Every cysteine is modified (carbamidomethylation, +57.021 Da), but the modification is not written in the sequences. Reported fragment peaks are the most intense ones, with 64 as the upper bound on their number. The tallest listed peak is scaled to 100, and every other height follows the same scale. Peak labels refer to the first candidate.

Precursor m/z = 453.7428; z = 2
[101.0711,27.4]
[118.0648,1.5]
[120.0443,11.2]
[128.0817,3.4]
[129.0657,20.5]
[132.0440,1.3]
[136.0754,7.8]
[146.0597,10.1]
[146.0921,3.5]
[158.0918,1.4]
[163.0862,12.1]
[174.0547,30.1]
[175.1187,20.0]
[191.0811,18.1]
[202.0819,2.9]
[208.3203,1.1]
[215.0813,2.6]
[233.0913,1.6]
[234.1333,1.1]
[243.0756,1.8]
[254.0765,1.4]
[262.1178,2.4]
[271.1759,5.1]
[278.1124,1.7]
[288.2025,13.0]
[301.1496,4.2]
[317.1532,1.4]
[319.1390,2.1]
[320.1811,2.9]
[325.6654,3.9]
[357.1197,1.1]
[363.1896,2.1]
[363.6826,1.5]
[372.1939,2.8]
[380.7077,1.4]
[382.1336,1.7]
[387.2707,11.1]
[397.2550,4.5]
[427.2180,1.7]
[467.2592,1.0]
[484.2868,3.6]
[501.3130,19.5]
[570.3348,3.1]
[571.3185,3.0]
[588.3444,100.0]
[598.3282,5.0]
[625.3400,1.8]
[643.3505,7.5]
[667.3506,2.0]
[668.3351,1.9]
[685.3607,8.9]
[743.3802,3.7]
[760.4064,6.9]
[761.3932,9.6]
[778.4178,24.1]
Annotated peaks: 175.12 -> y1 +R, 288.20 -> y2 +L, 387.27 -> y3 +V, 501.31 -> y4 +N, 588.34 -> y5 +S, 778.42 -> y6 +W[Trp->Kynurenin], 129.07 -> b2 +GA, 319.14 -> b3 +W[Trp->Kynurenin], 158.09 -> y1-NH3, 271.18 -> y2-NH3, 484.29 -> y4-NH3, 570.33 -> y5-H2O, 571.32 -> y5-NH3, 760.41 -> y6-H2O, 761.39 -> y6-NH3, 380.71 -> y6-H2O++, 101.07 -> a2, 202.08 -> int SN, 262.12 -> int AW[Trp->Kynurenin], 278.11 -> int W[Trp->Kynurenin]S, 301.15 -> int SNV
Proposed peptides:
#1 GAW[Trp->Kynurenin]SNVLR (90%)
Modified residues: oxidation to kynurenine on W3
Formula: C39H63N13O12
Monoisotopic mass: 905.4719 Da
Share of listed intensity explained: 63%
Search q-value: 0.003
Precursor neutral mass: 905.471 Da
Residues the ladder does not order: G1-A2

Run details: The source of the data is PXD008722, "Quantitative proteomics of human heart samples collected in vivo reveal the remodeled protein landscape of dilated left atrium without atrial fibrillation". Sample from Homo sapiens. Experimental condition: material: right atrium biopsy; clinical group: mitral valve regurgitation; fraction: 11. Digestion was done with trypsin. The instrument was Q Exactive, and the fragmentation method was HCD.